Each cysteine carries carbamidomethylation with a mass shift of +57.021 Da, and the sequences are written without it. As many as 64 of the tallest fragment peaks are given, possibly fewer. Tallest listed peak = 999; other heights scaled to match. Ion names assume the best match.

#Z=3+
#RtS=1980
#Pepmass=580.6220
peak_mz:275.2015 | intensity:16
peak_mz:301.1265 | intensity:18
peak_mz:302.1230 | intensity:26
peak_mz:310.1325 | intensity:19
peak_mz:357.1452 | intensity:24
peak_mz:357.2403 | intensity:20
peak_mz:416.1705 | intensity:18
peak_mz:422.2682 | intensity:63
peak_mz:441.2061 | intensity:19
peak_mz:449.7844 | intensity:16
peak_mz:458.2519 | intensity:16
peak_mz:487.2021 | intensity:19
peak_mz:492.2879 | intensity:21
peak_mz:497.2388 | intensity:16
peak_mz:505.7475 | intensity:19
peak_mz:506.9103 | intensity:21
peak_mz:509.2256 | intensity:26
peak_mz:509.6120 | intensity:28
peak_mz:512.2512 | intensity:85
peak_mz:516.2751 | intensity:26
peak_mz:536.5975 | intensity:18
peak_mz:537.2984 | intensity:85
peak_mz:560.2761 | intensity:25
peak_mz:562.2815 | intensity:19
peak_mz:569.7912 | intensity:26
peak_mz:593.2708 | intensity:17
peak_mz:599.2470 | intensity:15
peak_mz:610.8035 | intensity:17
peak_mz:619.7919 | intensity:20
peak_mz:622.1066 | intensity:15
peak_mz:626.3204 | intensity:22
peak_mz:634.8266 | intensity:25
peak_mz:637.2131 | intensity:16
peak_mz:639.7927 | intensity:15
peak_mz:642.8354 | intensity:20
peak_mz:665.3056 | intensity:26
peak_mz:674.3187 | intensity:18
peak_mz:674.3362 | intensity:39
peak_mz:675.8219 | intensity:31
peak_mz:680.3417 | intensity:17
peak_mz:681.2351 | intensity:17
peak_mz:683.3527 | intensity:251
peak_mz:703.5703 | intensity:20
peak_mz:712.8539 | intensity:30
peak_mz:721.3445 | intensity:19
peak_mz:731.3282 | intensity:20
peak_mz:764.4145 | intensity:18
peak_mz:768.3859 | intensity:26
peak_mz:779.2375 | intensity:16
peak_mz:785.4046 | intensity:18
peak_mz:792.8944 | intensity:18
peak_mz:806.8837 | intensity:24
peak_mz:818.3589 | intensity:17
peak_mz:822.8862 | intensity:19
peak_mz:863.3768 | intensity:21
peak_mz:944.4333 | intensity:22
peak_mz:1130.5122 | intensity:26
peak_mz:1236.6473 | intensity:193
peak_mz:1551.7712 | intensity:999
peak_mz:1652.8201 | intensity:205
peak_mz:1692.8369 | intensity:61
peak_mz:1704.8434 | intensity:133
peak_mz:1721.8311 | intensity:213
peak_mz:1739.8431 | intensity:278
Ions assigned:
- 275.2015: y2
- 422.2682: y3
- 537.2984: y4
- 593.2708: b10-H2O++
- 674.3362: y11-H2O++
- 683.3527: y11++
- 1236.6473: y10
- 1551.7712: y12
- 1652.8201: y13
- 1739.8431: parent
Candidates:
1. STWEVIRDSEDFKK | 90%
Precursor mass error: -4.8 ppm
Bond coverage: 7 of 13
Organism: Homo sapiens
Precursor neutral mass: 1738.844 Da
Residues the ladder does not order: V5-E10

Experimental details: The digestion used trypsin.